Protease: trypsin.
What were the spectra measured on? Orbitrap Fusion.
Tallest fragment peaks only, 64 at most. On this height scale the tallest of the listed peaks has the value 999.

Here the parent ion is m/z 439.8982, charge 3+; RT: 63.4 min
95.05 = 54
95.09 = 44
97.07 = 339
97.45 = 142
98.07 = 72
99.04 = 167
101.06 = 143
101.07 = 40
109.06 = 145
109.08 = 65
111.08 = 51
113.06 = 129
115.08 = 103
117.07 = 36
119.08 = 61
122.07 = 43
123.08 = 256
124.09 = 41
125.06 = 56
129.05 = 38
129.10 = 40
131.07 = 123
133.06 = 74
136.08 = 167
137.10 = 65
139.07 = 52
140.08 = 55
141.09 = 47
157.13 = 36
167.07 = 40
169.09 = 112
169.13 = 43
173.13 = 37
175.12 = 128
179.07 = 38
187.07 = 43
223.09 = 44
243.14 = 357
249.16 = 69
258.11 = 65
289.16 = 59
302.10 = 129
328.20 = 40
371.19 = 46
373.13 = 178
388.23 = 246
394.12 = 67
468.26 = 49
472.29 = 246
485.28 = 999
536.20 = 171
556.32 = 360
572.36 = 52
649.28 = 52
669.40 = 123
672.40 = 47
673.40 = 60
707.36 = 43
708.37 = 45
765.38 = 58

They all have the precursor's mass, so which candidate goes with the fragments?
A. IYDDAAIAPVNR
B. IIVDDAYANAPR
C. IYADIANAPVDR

Which one? A, IYDDAAIAPVNR. In terms of matched b and y ions, the counts are 8 for A, 1 for B and 1 for C.

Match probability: 99%
Fragment annotation:
mz,ion
136.08,imm Y
175.12,y1
243.14,y4^2
249.16,a2
258.11,int DAA
289.16,y2
302.10,int DDA
371.19,int DAAI
373.13,int DDAA
388.23,y3
394.12,int YDD
468.26,y4-NH3
485.28,y4
556.32,y5
649.28,b6
669.40,y6